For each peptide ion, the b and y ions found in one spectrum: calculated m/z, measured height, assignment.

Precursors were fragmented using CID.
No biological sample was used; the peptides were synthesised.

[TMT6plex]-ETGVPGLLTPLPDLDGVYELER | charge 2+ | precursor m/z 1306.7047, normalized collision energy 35
417.246 2 y3
460.260 6 b2
517.282 31 b3
616.350 73 b4
709.352 5 y5
713.403 2 b5
770.425 9 b6
808.420 2 y6
865.441 100 y7
883.509 21 b7
980.468 7 y8
996.593 30 b8
999.033 4 y18++
1093.552 53 y9
1097.640 31 b9
1194.693 2 b10
1208.579 2 y10
1307.777 2 b11
1418.716 3 y12
1515.769 57 y13
1519.857 19 b13
1616.817 23 y14
1632.941 2 b14
1729.901 18 y15
1747.968 30 b15
1804.989 1 b16
1842.985 2 y16
1900.006 3 y17
1904.058 1 b17
1997.059 58 y18

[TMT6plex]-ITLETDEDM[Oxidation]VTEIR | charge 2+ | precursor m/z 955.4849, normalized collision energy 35
288.203 11 y2
343.254 16 b1
417.246 5 y3
444.302 18 b2
504.737 2 y8++
518.293 10 y4
557.386 18 b3
617.362 6 y5
686.429 45 b4
733.838 1 y12++
764.397 48 y6
787.476 14 b5
879.424 14 y7
902.503 100 b6
1008.467 46 y8
1031.546 17 b7
1123.494 6 y9
1146.573 100 b8
1224.541 20 y10
1293.608 6 b9
1353.584 15 y11
1392.677 10 b10
1466.668 13 y12
1493.724 5 b11
1567.716 30 y13
1622.767 12 b12
1735.851 5 b13

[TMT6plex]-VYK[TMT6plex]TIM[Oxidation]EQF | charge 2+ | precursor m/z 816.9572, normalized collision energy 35
294.145 3 y2
329.239 16 b1
423.187 1 y3
475.807 15 b4++
492.302 9 b2
532.349 40 b5++
570.223 5 y4
571.310 4 y7++
605.867 25 b6++
652.842 4 y8++
670.388 63 b7++
683.307 8 y5
734.418 100 b8++
784.355 61 y6
849.560 15 b3
950.608 10 b4
1063.692 25 b5
1141.612 8 y7
1210.727 6 b6
1304.676 20 y8
1339.770 11 b7

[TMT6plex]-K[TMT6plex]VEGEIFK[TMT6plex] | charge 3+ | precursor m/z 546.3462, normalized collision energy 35
188.642 2 y1++
294.218 9 b1++
343.752 13 b2++
376.276 20 y1
408.273 61 b3++
436.784 13 b4++
476.271 1 y6++
501.305 100 b5++
523.344 53 y2
525.805 25 y7++
557.847 19 b6++
587.428 6 b1
631.381 17 b7++
636.428 27 y3
686.497 3 b2
765.471 5 y4
815.539 4 b3
822.492 27 y5
872.561 1 b4
951.535 5 y6
1001.603 5 b5
1050.603 4 y7
1114.687 3 b6
1261.756 1 b7

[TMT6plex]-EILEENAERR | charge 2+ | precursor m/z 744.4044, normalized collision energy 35
331.220 10 y2
359.213 9 b1
472.297 9 b2
531.300 2 y4
565.302 10 y9++
585.381 7 b3
645.343 9 y5
657.349 16 b9++
714.424 100 b4
774.385 8 y6
843.466 16 b5
903.428 2 y7
957.509 7 b6
1016.512 4 y8
1028.546 4 b7
1129.596 5 y9
1157.589 27 b8
1313.690 33 b9

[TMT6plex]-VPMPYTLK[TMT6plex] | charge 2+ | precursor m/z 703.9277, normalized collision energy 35
329.239 39 b1
376.276 6 y1
426.291 8 b2
489.360 4 y2
539.812 3 y7++
557.332 9 b3
590.407 7 y3
654.385 7 b4
753.471 1 y4
817.448 3 b5
850.524 18 y5
918.496 1 b6
981.564 2 y6
1031.580 2 b7
1078.617 100 y7

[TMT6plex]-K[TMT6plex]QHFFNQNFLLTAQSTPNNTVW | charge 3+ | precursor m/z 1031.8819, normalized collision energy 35
426.776 1 b3++
630.866 2 b6++
730.352 12 y6
751.917 3 b8++
825.451 7 b9++
831.400 4 y7
881.993 16 b10++
938.535 14 b11++
989.059 9 b12++
999.614 100 b4
1088.607 20 b14++
1117.527 2 y10
1132.123 7 b15++
1182.647 27 b16++
1218.575 2 y11
1288.195 2 b18++
1331.659 2 y12
1345.216 3 b19++
1395.740 2 b20++
1444.743 1 y13
1445.274 1 b21++

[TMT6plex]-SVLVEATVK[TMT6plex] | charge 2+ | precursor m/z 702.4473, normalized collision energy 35
317.202 28 b1
376.276 60 y1
388.739 19 y5++
416.271 55 b2
475.344 30 y2
529.355 100 b3
576.392 50 y3
628.423 75 b4
647.429 82 y4
757.466 85 b5
776.472 96 y5
828.503 41 b6
875.540 83 y6
929.551 30 b7
988.624 76 y7
1028.619 9 b8
1087.692 23 y8

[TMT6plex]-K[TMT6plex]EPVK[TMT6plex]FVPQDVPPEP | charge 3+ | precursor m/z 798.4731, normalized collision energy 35
342.166 2 y3
439.219 18 y4
538.287 2 y5
587.428 2 b1
635.429 2 b5++
653.314 5 y6
708.963 4 b6++
716.471 3 b2
741.414 6 y11++
758.497 13 b7++
781.373 3 y7
871.053 1 b9++
878.425 2 y8
928.566 19 b10++
978.100 100 b11++
1026.627 5 b12++
1139.674 7 b14++

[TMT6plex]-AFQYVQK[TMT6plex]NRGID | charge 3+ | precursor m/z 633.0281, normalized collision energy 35
230.629 11 y4++
301.207 7 b1
448.276 6 b2
460.251 4 y4
466.280 4 y6++
530.309 5 y7++
574.294 10 y5
576.334 25 b3
579.843 100 y8++
661.375 7 y9++
662.395 18 b7++
719.416 13 b8++
725.404 6 y10++
739.398 21 b4
797.467 2 b9++
798.938 21 y11++
825.978 6 b10++
838.466 8 b5
882.520 1 b11++
931.552 2 y6
966.525 4 b6
1059.611 2 y7
1158.679 1 y8

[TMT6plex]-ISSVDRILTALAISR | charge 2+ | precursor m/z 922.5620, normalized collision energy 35
262.151 1 y2
343.254 15 b1
375.235 5 y3
430.286 6 b2
446.272 2 y4
479.308 1 y9++
500.803 1 b7++
517.318 6 b3
557.359 35 y10++
559.356 4 y5
607.869 1 b9++
614.872 1 y11++
616.387 15 b4
630.393 5 y6
643.388 8 b10++
664.406 4 y12++
699.930 21 b11++
707.922 7 y13++
731.441 100 y7
735.448 46 b12++
751.438 8 y14++
791.990 38 b13++
835.506 29 b14++
844.525 42 y8
887.515 22 b6
957.609 27 y9
1000.599 5 b7
1113.710 65 y10
1214.731 5 b9
1228.737 2 y11
1285.768 5 b10
1327.806 1 y12
1398.852 6 b11
1469.889 11 b12
1501.870 6 y14
1582.973 9 b13
1670.005 24 b14